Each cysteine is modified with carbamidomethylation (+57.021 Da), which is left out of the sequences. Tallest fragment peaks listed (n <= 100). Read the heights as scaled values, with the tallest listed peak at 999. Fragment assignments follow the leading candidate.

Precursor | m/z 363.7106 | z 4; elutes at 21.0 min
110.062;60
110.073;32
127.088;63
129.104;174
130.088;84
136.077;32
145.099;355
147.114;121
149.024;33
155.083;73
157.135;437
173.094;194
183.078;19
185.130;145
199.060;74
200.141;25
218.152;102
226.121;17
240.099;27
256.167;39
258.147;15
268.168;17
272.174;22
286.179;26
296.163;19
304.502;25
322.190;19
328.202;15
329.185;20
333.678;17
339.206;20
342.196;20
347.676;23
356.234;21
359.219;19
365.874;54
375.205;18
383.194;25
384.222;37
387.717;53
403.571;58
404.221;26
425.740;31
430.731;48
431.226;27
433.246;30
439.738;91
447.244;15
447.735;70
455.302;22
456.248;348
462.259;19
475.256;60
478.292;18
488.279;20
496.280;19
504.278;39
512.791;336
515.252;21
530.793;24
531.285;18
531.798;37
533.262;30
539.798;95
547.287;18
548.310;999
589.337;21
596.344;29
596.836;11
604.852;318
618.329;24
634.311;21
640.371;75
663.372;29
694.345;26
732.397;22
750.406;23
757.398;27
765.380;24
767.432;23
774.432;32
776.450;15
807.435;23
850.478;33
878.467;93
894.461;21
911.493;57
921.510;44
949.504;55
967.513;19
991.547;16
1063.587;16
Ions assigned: y1 +K (147.11), y2 +A (218.15), y4 +SQ (433.25), y5 +N (547.29), y6 +A (618.33), y7 +R (774.43), y7^2+ (387.72), y8 +H (911.49), y8^2+ (456.25), y8^3+ (304.50), y9^2+ +I (512.79), y9^3+ (342.20), y10^2+ +A (548.31), y10^3+ (365.87), y11^2+ +I (604.85), y11^3+ (403.57), y12^2+ +A (640.37), b2 +AT (173.09), y1-18 (129.10), y1-17 (130.09), y2-18 (200.14), y3-18 (328.20), y3-17 (329.19), y7-17 (757.40), y8-17 (894.46), y8-18^2+ (447.24), y8-17^2+ (447.74), y9-17^2+ (504.28), y10-17^2+ (539.80), y11-17^2+ (596.34), b2-18 (155.08), b3-18 (226.12), b4-18 (339.21), a2 (145.10), AI-28 internal (157.14), AI internal (185.13), AIA internal (256.17), TAI-18 internal (268.17), TAI internal (286.18), AIH internal (322.19), AIHR internal (478.29), imm(H) (110.07)
Likeliest peptide: ATAIAIHRANSQAK
Conf.: 0.99
Alternative assignments: none close
Monoisotopic mass: 1450.8005 Da | Precursor mass error: +8.8 ppm | Bonds covered: 11 of 13 | Protein: Armadillo repeat-containing X-linked protein 4 (ARMCX4, Q5H9R4) | Location: 91-104

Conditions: The sample derives from Homo sapiens. Enzyme: trypsin. The experiment used HCD for fragmentation.